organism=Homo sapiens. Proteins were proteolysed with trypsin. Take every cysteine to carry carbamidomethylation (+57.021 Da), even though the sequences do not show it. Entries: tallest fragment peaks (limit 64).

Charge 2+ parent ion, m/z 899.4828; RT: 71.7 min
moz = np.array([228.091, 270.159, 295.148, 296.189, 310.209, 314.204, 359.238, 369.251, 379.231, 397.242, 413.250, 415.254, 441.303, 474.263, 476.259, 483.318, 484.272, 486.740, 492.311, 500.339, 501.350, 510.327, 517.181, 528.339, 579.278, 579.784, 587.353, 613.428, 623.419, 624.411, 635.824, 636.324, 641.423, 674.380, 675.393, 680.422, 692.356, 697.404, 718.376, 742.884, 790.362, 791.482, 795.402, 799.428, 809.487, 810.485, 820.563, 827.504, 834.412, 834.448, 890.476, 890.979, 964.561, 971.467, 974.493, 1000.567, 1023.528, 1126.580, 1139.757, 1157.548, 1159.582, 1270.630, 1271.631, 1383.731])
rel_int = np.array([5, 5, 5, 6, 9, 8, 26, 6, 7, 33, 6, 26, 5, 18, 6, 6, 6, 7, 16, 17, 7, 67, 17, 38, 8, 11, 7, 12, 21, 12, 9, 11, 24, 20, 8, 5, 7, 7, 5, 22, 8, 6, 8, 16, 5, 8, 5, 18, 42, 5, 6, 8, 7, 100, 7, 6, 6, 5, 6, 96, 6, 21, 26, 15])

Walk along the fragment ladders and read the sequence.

At charge 2+, a precursor m/z of 899.4828 gives a neutral mass of 1796.951 Da.

y series read C-terminus first; origin at water plus a proton (19.018):
y(n) 359.238: +340.220 = an unassigned stretch
y(n) 474.263: +115.025 = D
y(n) 587.353: +113.090 = L/I
y(n) 674.380: +87.027 = S
y(n) 834.412: +160.032 = C(+57.02)
y(n) 971.467: +137.055 = H
y(n) 1157.548: +186.081 = W
y(n) 1270.630: +113.082 = L/I
y(n) 1383.731: +113.101 = L/I
Final y -> MH+: 414.23 = an unassigned stretch

The b ions, taken from the N-terminus, build up from a proton (1.007):
b(n) 314.204: +313.197 = an unassigned stretch
b(n) 415.254: +101.050 = T
b(n) 528.339: +113.085 = L/I
b(n) 641.423: +113.084 = L/I
b(n) 827.504: +186.081 = W
b(n) 964.561: +137.057 = H

From these steps alone: [gap 313.197]TLLWHCSLD[gap 340.220]. L is written for L/I.

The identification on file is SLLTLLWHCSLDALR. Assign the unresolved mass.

SLL accounts for the 313.197 gap (calc. 313.200).
ALR accounts for the 340.220 gap (calc. 340.222).
Its calculated mass is 1796.961 Da, and the precursor gives 1796.951.

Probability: 0.99
Assigned peaks: 314.204 = b3+, 359.238 = y3+, 397.242 = b4-H2O+, 413.250 = internal LLW, 415.254 = b4+, 441.303 = internal LLTL, 474.263 = y4+, 500.339 = a5+, 510.327 = b5-H2O+, 528.339 = b5+, 579.278 = y9++, 579.784 = y9++ isotope, 587.353 = y5+, 613.428 = a6+, 623.419 = b6-H2O+, 635.824 = y10++, 636.324 = y10++ isotope, 641.423 = b6+, 674.380 = y6+, 692.356 = y11++, 742.884 = y12++, 799.428 = y13++, 809.487 = b7-H2O+, 827.504 = b7+, 834.412 = y7+, 890.476 = prec-H2O++, 890.979 = prec-NH3++, 964.561 = b8+, 971.467 = y8+, 1157.548 = y9+, 1270.630 = y10+, 1271.631 = y10+ isotope, 1383.731 = y11+